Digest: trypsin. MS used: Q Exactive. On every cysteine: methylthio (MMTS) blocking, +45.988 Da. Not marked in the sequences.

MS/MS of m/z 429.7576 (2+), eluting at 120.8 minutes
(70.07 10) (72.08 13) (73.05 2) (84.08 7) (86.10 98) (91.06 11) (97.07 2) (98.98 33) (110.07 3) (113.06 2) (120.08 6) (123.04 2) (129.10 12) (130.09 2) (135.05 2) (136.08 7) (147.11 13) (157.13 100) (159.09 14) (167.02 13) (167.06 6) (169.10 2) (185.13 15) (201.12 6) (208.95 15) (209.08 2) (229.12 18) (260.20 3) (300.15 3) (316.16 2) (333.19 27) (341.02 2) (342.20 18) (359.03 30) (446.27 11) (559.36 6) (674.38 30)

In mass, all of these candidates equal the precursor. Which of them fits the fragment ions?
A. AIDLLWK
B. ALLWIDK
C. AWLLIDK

AIDLLWK, candidate A.

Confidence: 0.99
Peak annotations: 84.08 immonium K-NH3, 86.10 immonium L/I, 129.10 y1-H2O, 130.09 y1-NH3, 147.11 y1, 157.13 a2, 159.09 immonium W, 185.13 b2, 201.12 int ID-CO, 229.12 int ID, 300.15 b3, 316.16 y2-NH3, 333.19 y2, 342.20 int IDL, 446.27 y3, 559.36 y4, 674.38 y5